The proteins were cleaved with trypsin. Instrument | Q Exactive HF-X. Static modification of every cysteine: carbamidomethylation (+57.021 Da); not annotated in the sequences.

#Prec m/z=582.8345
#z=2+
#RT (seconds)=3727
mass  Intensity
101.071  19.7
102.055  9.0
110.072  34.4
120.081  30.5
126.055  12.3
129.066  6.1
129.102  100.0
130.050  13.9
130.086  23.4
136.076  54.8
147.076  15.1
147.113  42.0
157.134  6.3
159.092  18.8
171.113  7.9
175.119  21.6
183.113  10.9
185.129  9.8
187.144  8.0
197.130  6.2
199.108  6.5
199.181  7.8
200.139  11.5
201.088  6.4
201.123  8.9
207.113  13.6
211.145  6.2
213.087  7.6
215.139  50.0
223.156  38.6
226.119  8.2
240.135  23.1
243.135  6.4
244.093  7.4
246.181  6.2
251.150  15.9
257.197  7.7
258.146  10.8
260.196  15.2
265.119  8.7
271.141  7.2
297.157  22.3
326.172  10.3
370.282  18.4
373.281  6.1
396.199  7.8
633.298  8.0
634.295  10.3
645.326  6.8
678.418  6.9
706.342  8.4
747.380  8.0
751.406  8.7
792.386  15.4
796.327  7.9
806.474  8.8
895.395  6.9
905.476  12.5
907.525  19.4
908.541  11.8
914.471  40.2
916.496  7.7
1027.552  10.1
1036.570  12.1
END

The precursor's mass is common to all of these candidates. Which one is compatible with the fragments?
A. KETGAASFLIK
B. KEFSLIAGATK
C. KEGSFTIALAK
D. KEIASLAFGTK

Best fit: A

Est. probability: 0.99
Peak labels: Imm-E at 102.055, Imm-F at 120.081, y1-H2O+ at 129.102, y1-NH3+ at 130.086, y1+ at 147.113, b2-H2O+ at 240.135, b2+ at 258.146, y2+ at 260.196, y3+ at 373.281, b7+ at 645.326, y6+ at 678.418, b8+ at 792.386, y8+ at 806.474, b9+ at 905.476, y9+ at 907.525, y10+ at 1036.570